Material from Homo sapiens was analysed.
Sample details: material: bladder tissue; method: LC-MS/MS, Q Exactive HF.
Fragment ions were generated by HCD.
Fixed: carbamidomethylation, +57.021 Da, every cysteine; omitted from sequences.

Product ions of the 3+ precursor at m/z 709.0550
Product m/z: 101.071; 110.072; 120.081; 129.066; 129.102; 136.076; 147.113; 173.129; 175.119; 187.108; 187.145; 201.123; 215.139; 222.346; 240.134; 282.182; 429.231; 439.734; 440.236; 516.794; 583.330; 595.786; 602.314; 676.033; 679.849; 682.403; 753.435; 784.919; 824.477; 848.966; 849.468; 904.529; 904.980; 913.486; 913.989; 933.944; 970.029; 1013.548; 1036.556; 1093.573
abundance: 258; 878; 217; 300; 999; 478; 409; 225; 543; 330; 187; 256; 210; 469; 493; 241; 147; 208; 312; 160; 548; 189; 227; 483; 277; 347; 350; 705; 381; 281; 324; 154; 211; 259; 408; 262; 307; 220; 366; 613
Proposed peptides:
1. VSIEKPIHQGPDAAVTGHIR [0.99]
Calculated mass: 2124.1440 Da; Precursor mass error: -0.4 ppm; Bonds covered: 14 of 19; Source protein: Coatomer subunit beta (COPB1, P53618); Order not shown by the fragments: P6-I7, P11-D12, T16-I19
Assigned peaks: 101.071 = imm Q; 110.072 = imm H; 173.129 = int(SI-CO); 175.119 = y1; 187.108 = b2; 201.123 = int(SI); 282.182 = b3-H2O; 429.231 = b4; 516.794 = b9^2; 583.330 = y5; 602.314 = y12-H2O^2; 676.033 = y19^3; 679.849 = y13^2; 682.403 = y6; 753.435 = y7; 784.919 = y15^2; 824.477 = y8; 848.966 = y16^2; 849.468 = y16^2+i; 904.529 = b8; 904.980 = y17-NH3^2; 913.486 = y17^2; 913.989 = y17^2+i; 970.029 = y18^2; 1013.548 = y19^2; 1036.556 = y10; 1093.573 = y11